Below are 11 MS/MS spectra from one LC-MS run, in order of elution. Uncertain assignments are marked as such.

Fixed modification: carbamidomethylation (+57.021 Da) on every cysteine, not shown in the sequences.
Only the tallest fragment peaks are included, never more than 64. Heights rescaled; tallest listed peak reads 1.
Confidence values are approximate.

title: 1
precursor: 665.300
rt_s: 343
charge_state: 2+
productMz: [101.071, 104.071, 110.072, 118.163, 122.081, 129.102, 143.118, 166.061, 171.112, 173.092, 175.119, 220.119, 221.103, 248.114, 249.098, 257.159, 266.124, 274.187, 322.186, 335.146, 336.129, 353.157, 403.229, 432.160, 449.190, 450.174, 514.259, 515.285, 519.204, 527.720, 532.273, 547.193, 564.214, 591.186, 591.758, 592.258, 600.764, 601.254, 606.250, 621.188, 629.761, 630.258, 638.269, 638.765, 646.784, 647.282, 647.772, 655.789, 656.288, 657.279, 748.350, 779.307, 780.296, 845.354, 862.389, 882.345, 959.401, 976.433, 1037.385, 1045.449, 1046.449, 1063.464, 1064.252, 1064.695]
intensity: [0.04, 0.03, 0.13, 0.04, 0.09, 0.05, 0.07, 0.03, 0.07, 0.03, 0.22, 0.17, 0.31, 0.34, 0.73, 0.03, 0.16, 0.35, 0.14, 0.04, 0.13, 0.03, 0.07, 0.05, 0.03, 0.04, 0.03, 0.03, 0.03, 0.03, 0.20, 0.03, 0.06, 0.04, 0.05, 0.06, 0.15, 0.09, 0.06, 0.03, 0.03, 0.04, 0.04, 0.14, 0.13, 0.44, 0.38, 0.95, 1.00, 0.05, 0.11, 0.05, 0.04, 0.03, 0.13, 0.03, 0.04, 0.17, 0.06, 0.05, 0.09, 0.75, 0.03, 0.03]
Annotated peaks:
y1 +R	175.119
y2 +V	274.187
y3 +E	403.229
y4 +E	532.273
y6 +TD	748.350
y7 +N	862.389
y8 +N	976.433
y9 +S	1063.464
y10(2+) +H	600.764
b2 +QH	266.124
b3 +S	353.157
y2-NH3	257.159
y4-H2O	514.259
y8-NH3	959.401
y9-H2O	1045.449
y10-H2O(2+)	591.758
y10-NH3(2+)	592.258
b2-H2O	248.114
b2-NH3	249.098
b3-H2O	335.146
b3-NH3	336.129
b4-H2O	449.190
b4-NH3	450.174
b5-NH3	564.214
b7-H2O	779.307
b7-NH3	780.296
b9-H2O	1037.385
b9-H2O(2+)	519.204
a1	101.071
precursor-H2O(2+)	655.789
imm(H)	110.072
precursor-H2O(2+) isotope	656.288
y9-H2O isotope	1046.449
Best candidate: QHSNNTDEEVR via the M+1 peak - 99%
Organism: Marchantia polymorpha
Neutral mass: 1328.585 Da (M+1 peak)
Order not fixed by the main ion series: T6-D7

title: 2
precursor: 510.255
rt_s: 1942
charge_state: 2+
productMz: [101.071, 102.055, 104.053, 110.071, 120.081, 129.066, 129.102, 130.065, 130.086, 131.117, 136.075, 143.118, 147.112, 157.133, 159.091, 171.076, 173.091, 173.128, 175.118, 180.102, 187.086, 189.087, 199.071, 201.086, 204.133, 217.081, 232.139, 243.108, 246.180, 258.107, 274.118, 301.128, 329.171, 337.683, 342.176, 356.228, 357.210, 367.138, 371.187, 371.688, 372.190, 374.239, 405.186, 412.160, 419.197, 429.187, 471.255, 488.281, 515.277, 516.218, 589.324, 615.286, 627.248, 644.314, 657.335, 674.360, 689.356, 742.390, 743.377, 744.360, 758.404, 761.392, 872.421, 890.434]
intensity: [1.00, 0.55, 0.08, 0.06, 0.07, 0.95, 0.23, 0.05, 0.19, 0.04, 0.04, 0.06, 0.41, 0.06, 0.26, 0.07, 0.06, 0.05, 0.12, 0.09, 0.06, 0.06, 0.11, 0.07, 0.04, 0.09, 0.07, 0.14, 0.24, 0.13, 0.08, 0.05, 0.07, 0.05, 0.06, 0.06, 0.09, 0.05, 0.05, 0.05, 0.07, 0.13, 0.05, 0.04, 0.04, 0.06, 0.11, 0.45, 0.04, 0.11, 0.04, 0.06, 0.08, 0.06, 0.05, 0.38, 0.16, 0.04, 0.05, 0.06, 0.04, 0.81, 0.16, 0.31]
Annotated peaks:
y1 +K	147.112
y2 +V	246.180
y3 +Q	374.239
y4 +N	488.281
y5 +W	674.360
y5(2+)	337.683
y6 +S	761.392
y7 +E	890.434
b2 +GA	129.066
b3 +E	258.107
y1-H2O	129.102
y1-NH3	130.086
y3-H2O	356.228
y3-NH3	357.210
y4-NH3	471.255
y5-NH3	657.335
y5-NH3(2+)	329.171
y6-H2O	743.377
y6-NH3	744.360
y6-H2O(2+)	372.190
y7-H2O	872.421
b6-H2O	627.248
a2	101.071
AE-CO internal	173.091
ES-CO internal	189.087
ES-H2O internal	199.071
AE internal	201.086
ES internal	217.081
NQ internal	243.108
SW internal	274.118
WN internal	301.128
NQV internal	342.176
WNQ internal	429.187
SWNQ internal	516.218
imm(E)	102.055
imm(W)	159.091
Best candidate: GAESWNQVK via the M+1 peak - 99%
Neutral mass: 1018.495 Da (M+1 peak)
Order not fixed by the main ion series: G1-A2

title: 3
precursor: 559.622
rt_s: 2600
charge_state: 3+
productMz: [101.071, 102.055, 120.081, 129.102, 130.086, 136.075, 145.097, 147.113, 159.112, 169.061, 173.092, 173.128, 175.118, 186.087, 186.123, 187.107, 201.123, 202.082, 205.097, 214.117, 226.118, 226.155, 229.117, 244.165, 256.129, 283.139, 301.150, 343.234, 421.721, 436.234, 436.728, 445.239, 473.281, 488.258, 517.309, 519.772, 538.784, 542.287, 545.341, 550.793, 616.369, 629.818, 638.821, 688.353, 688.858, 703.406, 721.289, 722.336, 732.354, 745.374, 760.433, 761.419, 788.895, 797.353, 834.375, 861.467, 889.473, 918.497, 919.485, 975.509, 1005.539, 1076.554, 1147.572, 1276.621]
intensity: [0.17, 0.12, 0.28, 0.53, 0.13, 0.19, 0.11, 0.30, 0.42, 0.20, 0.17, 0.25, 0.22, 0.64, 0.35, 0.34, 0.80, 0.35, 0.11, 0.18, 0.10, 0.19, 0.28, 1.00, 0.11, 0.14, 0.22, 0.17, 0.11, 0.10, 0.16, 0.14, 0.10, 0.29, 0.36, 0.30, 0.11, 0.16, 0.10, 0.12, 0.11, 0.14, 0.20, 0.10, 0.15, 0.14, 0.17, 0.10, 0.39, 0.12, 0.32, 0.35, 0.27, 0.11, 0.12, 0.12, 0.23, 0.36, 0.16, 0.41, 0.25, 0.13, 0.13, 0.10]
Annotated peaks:
y1 +K	147.113
y2 +P	244.165
y3 +V	343.234
y8	975.509
y8(2+)	488.258
y9 +T	1076.554
y9(2+)	538.784
y11 +EA	1276.621
y11(2+)	638.821
y12(2+) +V	688.353
y13(2+) +N	745.374
y14(2+) +S	788.895
b2 +VS	187.107
b3 +N	301.150
y1-H2O	129.102
y1-NH3	130.086
y2-H2O	226.155
y11-H2O(2+)	629.818
b3-H2O	283.139
a2	159.112
PYKEDV internal	732.354
imm(E)	102.055
imm(Y)	136.075
y12(2+) isotope	688.858
Best candidate: VSNVEATPYKEDVPK via the M+1 peak - 99%
Organism: Marchantia polymorpha
Neutral mass: 1675.844 Da (M+1 peak)
Order not fixed by the main ion series: E5-A6, P8-D12

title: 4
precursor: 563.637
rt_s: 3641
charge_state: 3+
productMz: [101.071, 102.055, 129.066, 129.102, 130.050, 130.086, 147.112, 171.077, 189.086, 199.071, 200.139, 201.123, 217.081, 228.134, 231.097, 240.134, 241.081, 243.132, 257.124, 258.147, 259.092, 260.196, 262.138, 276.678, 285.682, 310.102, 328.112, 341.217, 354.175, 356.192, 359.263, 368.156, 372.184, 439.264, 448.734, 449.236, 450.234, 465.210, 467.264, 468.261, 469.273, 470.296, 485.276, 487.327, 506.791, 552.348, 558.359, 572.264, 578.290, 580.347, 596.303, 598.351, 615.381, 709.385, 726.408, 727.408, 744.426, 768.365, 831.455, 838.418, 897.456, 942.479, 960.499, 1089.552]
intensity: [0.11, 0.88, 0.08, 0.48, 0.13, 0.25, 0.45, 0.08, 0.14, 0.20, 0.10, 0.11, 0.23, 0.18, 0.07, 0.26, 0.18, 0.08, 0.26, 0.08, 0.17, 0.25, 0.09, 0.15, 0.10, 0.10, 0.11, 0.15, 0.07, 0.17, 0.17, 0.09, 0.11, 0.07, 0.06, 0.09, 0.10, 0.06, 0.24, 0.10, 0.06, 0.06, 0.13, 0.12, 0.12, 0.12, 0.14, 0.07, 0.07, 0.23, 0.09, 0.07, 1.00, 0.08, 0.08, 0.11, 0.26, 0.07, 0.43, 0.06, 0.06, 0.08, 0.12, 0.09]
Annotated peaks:
y1 +K	147.112
y2 +I	260.196
y3 +V	359.263
y4 +Q	487.327
y5 +A	558.359
y6 +G	615.381
y7 +E	744.426
y8 +S	831.455
y9 +E	960.499
y10 +E	1089.552
b2 +EK	258.147
b3 +N	372.184
b4 +L	485.276
b5 +I	598.351
b6 +E	727.408
y1-H2O	129.102
y1-NH3	130.086
y4-NH3	470.296
y7-H2O	726.408
y9-H2O	942.479
b2-H2O	240.134
b3-H2O	354.175
b4-H2O	467.264
b5-H2O	580.347
b6-H2O	709.385
b7-H2O	838.418
a1	102.055
GA internal	129.066
ES-CO internal	189.086
ES-H2O internal	199.071
NL-CO internal	200.139
ES internal	217.081
NL internal	228.134
EE-CO internal	231.097
EE-H2O internal	241.081
IE internal	243.132
GAQ internal	257.124
EE internal	259.092
NLI internal	341.217
GAQV internal	356.192
imm(Q)	101.071
Best candidate: EKNLIEESEGAQVIK via the M+2 peak - 99%
Organism: Marchantia polymorpha
Neutral mass: 1687.889 Da (M+2 peak)
Order not fixed by the main ion series: E1-K2

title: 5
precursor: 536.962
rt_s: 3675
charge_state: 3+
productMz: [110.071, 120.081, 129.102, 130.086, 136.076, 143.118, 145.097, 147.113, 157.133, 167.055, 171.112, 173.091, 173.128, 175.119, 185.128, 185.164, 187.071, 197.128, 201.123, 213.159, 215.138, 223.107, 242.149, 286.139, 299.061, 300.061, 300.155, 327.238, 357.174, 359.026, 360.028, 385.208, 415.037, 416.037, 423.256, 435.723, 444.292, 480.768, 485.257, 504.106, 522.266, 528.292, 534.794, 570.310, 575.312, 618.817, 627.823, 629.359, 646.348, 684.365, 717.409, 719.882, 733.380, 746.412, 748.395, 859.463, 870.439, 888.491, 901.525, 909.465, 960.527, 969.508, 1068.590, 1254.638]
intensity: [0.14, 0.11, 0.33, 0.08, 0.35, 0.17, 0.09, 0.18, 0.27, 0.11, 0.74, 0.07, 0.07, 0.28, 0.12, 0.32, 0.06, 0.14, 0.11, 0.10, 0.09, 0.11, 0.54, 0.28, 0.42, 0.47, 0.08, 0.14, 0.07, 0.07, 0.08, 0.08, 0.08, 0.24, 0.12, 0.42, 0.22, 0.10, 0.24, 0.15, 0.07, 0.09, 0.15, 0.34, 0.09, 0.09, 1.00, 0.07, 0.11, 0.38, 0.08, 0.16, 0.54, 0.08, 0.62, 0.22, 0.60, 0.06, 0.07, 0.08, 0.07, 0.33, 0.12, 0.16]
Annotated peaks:
y1 +R	175.119
y4 +VAV	444.292
y6 +SD	646.348
y7 +S	733.380
y8 +H	870.439
y8(2+)	435.723
y9 +V	969.508
y9(2+)	485.257
y10(2+) +V	534.794
y11(2+) +A	570.310
y12 +N[Deamidated]	1254.638
y12(2+)	627.823
y13(2+) +I	684.365
y14(2+) +A	719.882
y15(2+) +G	748.395
b2 +IG	171.112
b3 +A	242.149
y12-H2O(2+)	618.817
b9-NH3	859.463
a2	143.118
AI-CO internal	157.133
AI internal	185.128
N[Deamidated]A internal	187.071
N[Deamidated]AV internal	286.139
AIN[Deamidated] internal	300.155
GAIN[Deamidated] internal	357.174
N[Deamidated]AVV internal	385.208
imm(H)	110.071
Best candidate: IGAIN[Deamidated]AVVHSSDVAVR - 99%
Neutral mass: 1607.864 Da
Order not fixed by the main ion series: S11-D12, V13-V15

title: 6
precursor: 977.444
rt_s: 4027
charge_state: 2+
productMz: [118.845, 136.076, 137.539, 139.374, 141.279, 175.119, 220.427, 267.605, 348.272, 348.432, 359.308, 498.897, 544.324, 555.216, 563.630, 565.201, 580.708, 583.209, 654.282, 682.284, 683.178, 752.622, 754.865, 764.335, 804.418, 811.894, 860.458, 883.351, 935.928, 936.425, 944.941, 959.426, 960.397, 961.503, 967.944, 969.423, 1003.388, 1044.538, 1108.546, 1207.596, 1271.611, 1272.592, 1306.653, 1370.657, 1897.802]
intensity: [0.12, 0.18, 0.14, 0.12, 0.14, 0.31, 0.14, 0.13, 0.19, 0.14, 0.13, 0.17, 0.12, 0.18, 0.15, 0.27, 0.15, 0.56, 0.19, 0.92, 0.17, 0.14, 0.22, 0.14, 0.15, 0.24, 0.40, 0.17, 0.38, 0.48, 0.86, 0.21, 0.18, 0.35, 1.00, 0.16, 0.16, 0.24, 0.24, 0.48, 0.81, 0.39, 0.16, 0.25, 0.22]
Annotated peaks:
y1 +R	175.119
y8	860.458
y9 +T	961.503
y10 +M[Oxidation]	1108.546
y11 +Y	1271.611
y12 +V	1370.657
b5	583.209
b6 +V	682.284
b5-H2O	565.201
a5	555.216
a6	654.282
precursor-CH4SO(2+)	944.941
precursor-H2O(2+)	967.944
imm(Y)	136.076
Best candidate: ESDNHVYM[Oxidation]TGPAEIAFR via the M+1 peak - 90%
Neutral mass: 1952.873 Da (M+1 peak)
Order not fixed by the main ion series: E1-H5, G10-F16

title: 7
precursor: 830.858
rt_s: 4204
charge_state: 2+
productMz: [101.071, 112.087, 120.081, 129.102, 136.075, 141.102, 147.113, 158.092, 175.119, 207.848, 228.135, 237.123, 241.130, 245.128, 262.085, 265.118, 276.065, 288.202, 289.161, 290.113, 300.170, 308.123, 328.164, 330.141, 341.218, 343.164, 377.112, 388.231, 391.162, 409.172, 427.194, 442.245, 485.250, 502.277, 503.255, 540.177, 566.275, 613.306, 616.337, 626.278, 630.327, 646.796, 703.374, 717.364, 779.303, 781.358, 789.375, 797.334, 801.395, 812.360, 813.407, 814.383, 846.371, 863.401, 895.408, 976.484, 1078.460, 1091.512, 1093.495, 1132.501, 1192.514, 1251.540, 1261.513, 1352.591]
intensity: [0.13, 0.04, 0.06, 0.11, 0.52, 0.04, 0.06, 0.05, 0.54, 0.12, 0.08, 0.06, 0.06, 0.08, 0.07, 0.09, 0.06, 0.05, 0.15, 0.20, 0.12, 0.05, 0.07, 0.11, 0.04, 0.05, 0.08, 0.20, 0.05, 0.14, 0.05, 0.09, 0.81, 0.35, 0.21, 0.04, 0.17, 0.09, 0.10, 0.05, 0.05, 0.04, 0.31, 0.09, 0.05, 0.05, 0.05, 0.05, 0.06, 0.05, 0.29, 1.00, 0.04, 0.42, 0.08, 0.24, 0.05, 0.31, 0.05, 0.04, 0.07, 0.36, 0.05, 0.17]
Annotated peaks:
y1 +R	175.119
y2 +N	289.161
y3 +V	388.231
y4 +D	503.255
y5 +L	616.337
y6 +S	703.374
y7 +C	863.401
y8 +L	976.484
y9 +D	1091.512
y10 +C	1251.540
y10(2+)	626.278
y11 +T	1352.591
b3 +GSY	308.123
b4 +T	409.172
y1-NH3	158.092
y4-H2O	485.250
y7-NH3	846.371
b3-H2O	290.113
b4-H2O	391.162
b7-H2O	779.303
YT-CO internal	237.123
TC internal	262.085
YT internal	265.118
CD internal	276.065
TCD internal	377.112
YTCD internal	540.177
imm(R-NH3)	112.087
imm(Y)	136.075
Best candidate: GSYTCDLCSLDVNR via the M+1 peak - 99%
Neutral mass: 1659.701 Da (M+1 peak)
Order not fixed by the main ion series: G1-Y3

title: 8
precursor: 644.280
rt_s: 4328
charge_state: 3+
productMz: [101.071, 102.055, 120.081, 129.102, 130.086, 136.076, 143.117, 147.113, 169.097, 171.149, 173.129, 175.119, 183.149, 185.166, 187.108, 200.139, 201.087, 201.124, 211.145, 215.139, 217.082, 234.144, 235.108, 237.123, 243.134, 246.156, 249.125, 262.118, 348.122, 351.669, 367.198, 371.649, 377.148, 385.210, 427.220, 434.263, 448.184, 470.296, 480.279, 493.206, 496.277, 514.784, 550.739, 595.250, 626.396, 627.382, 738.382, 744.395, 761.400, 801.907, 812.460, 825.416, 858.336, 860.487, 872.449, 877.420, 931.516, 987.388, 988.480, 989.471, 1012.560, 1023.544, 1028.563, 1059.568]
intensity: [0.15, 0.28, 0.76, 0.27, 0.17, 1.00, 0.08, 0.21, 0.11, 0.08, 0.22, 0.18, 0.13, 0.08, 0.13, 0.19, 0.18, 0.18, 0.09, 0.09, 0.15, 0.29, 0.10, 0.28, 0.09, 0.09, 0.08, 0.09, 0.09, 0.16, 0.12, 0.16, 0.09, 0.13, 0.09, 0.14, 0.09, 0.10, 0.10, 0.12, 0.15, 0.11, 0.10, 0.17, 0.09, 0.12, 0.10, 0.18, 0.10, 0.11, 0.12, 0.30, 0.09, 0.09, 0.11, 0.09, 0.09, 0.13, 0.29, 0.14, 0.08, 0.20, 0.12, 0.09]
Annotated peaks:
y1 +K	147.113
y2 +S	234.144
y4 +YV	496.277
y6 +NQ	738.382
y7 +S	825.416
y8 +Y	988.480
b2 +FN	262.118
b3 +D	377.148
b4 +A	448.184
b5 +F	595.250
y1-H2O	129.102
y1-NH3	130.086
y9-NH3(2+)	550.739
M[Oxidation]AE internal	348.122
YSNQ internal	493.206
imm(Q)	101.071
imm(E)	102.055
imm(F)	120.081
imm(Y)	136.076
Best candidate: FNDAFM[Oxidation]AEYSNQYVSK via the M+1 peak - 90%
Organism: Marchantia polymorpha
Neutral mass: 1929.818 Da (M+1 peak)
Order not fixed by the main ion series: F1-N2, M6-E8, N11-Q12, Y13-V14

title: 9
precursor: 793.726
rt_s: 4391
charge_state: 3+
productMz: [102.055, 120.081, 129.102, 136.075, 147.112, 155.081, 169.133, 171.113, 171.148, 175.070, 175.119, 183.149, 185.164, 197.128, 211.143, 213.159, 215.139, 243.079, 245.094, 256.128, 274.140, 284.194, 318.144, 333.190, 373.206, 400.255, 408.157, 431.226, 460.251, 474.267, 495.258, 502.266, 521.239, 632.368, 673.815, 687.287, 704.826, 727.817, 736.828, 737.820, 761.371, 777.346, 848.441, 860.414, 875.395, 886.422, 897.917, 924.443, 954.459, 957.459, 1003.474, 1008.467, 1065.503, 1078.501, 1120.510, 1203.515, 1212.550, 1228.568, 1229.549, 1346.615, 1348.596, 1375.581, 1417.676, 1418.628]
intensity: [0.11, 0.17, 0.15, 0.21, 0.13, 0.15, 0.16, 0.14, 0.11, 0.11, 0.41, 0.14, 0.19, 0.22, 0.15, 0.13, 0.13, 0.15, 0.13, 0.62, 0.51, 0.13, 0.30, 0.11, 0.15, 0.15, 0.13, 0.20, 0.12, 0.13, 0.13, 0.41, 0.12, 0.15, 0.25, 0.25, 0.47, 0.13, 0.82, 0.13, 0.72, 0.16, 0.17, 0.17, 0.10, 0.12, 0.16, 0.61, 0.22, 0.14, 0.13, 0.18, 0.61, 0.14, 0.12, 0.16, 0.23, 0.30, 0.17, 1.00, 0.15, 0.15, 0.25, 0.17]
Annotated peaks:
y1 +K	147.112
y8	886.422
y9 +A	957.459
y10 +Y	1120.510
y12 +PE	1346.615
y12(2+)	673.815
y17(2+)	924.443
y19(2+) +GT	1003.474
b2 +SS	175.070
b3 +V	274.140
b4 +V	373.206
y1-H2O	129.102
b3-H2O	256.128
PGY internal	318.144
PGYL internal	431.226
PGYLA internal	502.266
imm(E)	102.055
imm(Y)	136.075
Best candidate: SSVVGTPGYLAPEYAESGHLSEK via the M+1 peak - 90%
Organism: Marchantia polymorpha
Neutral mass: 2378.156 Da (M+1 peak)
Order not fixed by the main ion series: G5-T6, P7-A11, P12-E13, E16-E22

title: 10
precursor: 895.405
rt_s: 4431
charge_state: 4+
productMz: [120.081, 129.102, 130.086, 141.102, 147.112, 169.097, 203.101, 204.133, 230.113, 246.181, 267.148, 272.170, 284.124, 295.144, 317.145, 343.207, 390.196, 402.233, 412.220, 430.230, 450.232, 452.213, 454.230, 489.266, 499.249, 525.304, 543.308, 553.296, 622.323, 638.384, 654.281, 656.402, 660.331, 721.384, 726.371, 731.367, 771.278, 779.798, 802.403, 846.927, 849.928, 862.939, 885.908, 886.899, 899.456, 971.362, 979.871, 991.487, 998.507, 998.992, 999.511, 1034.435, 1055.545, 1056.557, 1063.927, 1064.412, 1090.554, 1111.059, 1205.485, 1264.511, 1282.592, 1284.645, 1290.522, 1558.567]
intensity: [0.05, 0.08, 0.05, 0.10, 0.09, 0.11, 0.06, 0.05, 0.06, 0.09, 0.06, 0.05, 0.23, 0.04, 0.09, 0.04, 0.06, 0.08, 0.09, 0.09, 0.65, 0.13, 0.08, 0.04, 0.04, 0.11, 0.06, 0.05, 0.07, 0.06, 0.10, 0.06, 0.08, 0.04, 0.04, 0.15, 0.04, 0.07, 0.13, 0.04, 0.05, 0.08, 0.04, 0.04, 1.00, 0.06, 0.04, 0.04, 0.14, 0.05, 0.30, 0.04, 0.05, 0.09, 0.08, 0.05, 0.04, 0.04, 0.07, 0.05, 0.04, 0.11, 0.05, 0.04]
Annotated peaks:
y1 +K	147.112
y2 +V	246.181
y4 +QD	489.266
y6 +GN	660.331
y7 +A	731.367
y8 +A	802.403
y9 +P	899.456
y9(2+)	450.232
y11 +GV	1055.545
y15(2+)	726.371
b6	771.278
b13	1558.567
b13(2+)	779.798
b18(2+)	979.871
b20(2+) +PA	1063.927
b23(2+) +PAD	1205.485
b25(2+) +LG	1290.522
y1-H2O	129.102
y1-NH3	130.086
b18-NH3(2+)	971.362
AP-CO internal	141.102
AP internal	169.097
PAD internal	284.124
PAPAD internal	452.213
PADLG internal	454.230
PADLGV internal	553.296
y11 isotope	1056.557
Best candidate: GHM[Oxidation]WNEDNDSENLSQGGAPAPADLGVPAAGNQDVK via the M+1 peak - 70% or GHMW[Oxidation]NEDNDSENLSQGGAPAPADLGVPAAGNQDVK via the M+1 peak - 15%
The peaks do not settle the modification site.
Neutral mass: 3577.591 Da (M+1 peak)

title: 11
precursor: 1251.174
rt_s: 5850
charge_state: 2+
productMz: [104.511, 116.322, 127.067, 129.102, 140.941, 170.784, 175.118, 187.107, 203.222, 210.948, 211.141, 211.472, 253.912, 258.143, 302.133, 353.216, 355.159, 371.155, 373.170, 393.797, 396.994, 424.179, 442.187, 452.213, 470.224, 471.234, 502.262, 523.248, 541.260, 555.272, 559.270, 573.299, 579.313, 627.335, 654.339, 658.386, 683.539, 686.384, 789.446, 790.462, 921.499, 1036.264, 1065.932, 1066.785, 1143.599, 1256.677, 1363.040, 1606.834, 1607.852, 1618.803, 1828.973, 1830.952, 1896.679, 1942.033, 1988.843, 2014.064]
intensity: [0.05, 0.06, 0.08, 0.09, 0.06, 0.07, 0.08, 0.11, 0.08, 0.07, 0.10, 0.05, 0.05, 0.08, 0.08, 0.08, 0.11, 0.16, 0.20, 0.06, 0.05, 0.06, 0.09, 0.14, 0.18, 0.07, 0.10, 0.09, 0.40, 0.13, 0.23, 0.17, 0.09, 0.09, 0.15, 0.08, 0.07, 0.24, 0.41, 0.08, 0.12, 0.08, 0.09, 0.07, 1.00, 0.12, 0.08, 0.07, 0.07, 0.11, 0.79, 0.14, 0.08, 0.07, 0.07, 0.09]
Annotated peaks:
y5	579.313
y7 +PL	789.446
y10 +PEQ	1143.599
y11 +I	1256.677
y16	1828.973
b2 +SV	187.107
b3 +D	302.133
b6 +SVA	559.270
b4-H2O	371.155
b5-H2O	470.224
b6-H2O	541.260
b7-H2O	654.339
LP internal	211.141
SVA internal	258.143
PEQ internal	355.159
DSVA internal	373.170
PEQP internal	452.213
PIYQ internal	502.262
PIYQA internal	573.299
PIYQAI internal	686.384
Best candidate: SVDSVALPIYQAIPEQPLKLDGF via the M+1 peak - 90%
Neutral mass: 2500.333 Da (M+1 peak)
Order not fixed by the main ion series: S1-V2, S4-A6, P8-A12, P14-Q16, P17-L18, K19-F23

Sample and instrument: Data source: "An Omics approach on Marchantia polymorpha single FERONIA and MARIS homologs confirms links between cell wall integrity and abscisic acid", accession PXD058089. The specimen is from Marchantia polymorpha. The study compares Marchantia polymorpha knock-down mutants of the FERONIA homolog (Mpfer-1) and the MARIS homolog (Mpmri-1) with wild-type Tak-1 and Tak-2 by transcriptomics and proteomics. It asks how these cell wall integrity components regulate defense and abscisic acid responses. The sample: run type: fraction series; material: thallus with rhizoids; pooled conditions: Tak-1, Tak-2, Mpfer-1, Mpmri-1; extract: strong cation exchange fractionation; fraction: SCX fraction 6. The enzyme used for digestion was trypsin. Acquisition details: instrument Q Exactive Plus, fragmentation HCD.